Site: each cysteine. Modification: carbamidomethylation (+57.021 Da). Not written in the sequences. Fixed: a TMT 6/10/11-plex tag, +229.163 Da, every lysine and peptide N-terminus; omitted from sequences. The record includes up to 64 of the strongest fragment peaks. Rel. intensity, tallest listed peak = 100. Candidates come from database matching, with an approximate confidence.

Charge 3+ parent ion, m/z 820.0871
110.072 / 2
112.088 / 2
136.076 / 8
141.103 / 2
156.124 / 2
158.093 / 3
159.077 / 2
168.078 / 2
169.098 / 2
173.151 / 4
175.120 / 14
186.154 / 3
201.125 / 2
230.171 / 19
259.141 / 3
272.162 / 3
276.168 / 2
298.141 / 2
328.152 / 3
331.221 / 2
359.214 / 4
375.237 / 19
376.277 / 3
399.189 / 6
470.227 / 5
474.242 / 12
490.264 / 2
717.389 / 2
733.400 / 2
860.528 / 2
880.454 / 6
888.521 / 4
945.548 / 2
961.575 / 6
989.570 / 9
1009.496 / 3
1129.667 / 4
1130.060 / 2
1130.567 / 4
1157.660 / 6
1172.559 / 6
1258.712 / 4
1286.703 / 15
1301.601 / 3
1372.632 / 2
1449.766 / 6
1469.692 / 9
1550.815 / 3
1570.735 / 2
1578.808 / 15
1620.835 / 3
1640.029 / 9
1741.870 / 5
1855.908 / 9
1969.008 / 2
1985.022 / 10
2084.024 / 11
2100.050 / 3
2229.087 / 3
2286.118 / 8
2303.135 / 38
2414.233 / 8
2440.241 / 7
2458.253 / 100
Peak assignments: y1 +R 175.12, y2 +T 276.17, y3 +V 375.24, y4 +D 490.26, y6 +NI 717.39, y7 +Y 880.45, y8 +E 1009.50, y9 +Y 1172.56, y10 +E 1301.60, y11 +A 1372.63, y12 +P 1469.69, y13 +T 1570.74, y15 +GK 1985.02, y16 +D 2100.05, b1 +E 359.21, b2 +D 474.24, b4 +GK 888.52, b5 +T 989.57, b7 +PA 1157.66, b8 +E 1286.70, b9 +Y 1449.77, b10 +E 1578.81, b11 +Y 1741.87, b12 +N 1855.91, b13 +I 1969.01, b14 +D 2084.02, y1-17 158.09, y2-17 259.14, a1 331.22, a4 860.53, a5 961.58, a7 1129.67, a8 1258.71, a10 1550.82, prec 2458.25, internal PA-28 141.10, internal PA 169.10, internal VT 201.13, internal PAE 298.14, internal TPAE 399.19, imm. R-17 112.09, imm. Y 136.08, intact tag 230.17
Best candidate: EDGKTPAEYEYNIDVTR
Match probability: 0.99
PTMs: only the fixed ones
Chemical formula: C102[13C]8H170N24[15N]2O37
Calculated monoisotopic mass: 2457.2429 Da
Explained intensity: 76%
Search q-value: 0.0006
Source protein: Fructose-1,6-bisphosphate aldolase (fba, Q0KE54)
Residues: 110-126
Species: Cupriavidus necator
Precursor neutral mass: 2457.239 Da

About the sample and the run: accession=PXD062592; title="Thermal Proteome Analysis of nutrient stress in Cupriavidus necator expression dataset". Material from Cupriavidus necator H16 was analysed. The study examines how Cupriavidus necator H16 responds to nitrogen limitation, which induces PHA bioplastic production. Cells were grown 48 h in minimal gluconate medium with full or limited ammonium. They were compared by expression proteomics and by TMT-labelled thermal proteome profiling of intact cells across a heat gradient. Conditions of this sample: strain: H16; material: cells. Proteins were subjected to digestion with trypsin. Spectra from Q Exactive. Fragment m/z values are singly charged equivalents where a charge could be assigned, and as recorded otherwise.